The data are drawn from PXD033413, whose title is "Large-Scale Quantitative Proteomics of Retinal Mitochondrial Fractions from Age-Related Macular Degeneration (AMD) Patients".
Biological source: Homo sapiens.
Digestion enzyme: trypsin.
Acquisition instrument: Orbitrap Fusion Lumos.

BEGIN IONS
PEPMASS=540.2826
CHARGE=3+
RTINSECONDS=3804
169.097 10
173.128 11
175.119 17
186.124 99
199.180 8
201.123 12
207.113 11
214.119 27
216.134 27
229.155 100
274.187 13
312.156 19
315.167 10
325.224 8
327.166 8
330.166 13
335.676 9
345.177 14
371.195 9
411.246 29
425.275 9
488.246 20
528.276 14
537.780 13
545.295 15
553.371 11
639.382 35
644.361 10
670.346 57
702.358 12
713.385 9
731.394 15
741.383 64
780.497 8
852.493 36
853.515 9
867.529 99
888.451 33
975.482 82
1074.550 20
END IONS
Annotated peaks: 175.119 (y(1)), 274.187 (y(2)), 411.246 (y(3)), 670.346 (y(5)), 335.676 (y(5)(2+)), 741.383 (y(6)), 371.195 (y(6)(2+)), 888.451 (y(7)), 975.482 (y(8)), 488.246 (y(8)(2+)), 1074.550 (y(9)), 537.780 (y(9)(2+)), 702.358 (y(12)(2+)), 216.134 (b(2)), 345.177 (b(3)), 545.295 (b(5)), 644.361 (b(6)), 731.394 (b(7)), 327.166 (b(3)-18), 713.385 (b(7)-18), 173.128 (int. SL-28), 201.123 (int. SL), 312.156 (int. ESL-18), 330.166 (int. ESL)
Assignment: SKESLVSFAMQHVR (0.99)
Elemental formula: C70H115N21O21S
Calculated monoisotopic mass: 1617.8297 Da
Matched intensity: 52%
Bonds covered: 10 of 13
From protein: DnaJ homolog subfamily C member 10 (DNAJC10, Q8IXB1)
Taxon: Homo sapiens
Residues the ladder does not order: S1-K2, S4-L5, M10-Q11